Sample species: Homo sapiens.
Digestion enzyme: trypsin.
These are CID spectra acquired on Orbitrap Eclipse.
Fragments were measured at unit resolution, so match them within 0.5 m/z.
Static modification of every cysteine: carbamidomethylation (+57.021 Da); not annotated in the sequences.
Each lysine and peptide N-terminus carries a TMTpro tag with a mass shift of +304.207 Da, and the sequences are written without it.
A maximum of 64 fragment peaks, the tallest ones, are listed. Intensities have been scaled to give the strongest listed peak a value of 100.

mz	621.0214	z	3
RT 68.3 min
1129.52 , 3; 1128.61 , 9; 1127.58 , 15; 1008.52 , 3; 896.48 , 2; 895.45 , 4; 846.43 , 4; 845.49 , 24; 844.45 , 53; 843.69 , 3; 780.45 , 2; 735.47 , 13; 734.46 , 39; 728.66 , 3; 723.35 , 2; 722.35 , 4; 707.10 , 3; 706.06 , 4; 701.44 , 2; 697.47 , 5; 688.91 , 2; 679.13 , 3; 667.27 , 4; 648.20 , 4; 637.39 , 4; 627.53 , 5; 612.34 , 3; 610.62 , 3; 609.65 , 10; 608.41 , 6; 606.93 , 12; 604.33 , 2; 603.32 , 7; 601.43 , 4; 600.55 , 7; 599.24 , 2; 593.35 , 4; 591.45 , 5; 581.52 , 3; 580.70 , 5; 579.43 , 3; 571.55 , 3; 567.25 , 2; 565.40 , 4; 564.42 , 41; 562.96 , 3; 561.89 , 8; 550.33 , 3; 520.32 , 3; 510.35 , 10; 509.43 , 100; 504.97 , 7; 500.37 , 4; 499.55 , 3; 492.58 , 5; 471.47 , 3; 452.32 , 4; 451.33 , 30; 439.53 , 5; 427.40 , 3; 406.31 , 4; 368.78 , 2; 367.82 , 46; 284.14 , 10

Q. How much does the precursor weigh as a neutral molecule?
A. Taking the proton mass 1.00728 off the m/z and then multiplying by 3 gives 1860.042 Da.

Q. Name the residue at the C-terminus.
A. Residue: lysine (K).

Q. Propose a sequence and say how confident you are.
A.
1. TPPPFPGEPWK - confident, 99%

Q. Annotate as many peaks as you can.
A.
367.82 y3++
406.31 b1
451.33 y1
452.32 y1 isotope
509.43 y6++
564.42 b8++
637.39 y2
697.47 b4
734.46 y3
735.47 y3 isotope
844.45 b5
1127.58 b8
1128.61 b8 isotope

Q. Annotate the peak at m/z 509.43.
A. Ion y6++ is the peak at m/z 509.43: the last 6 residues (PGEPWK), charge 2+.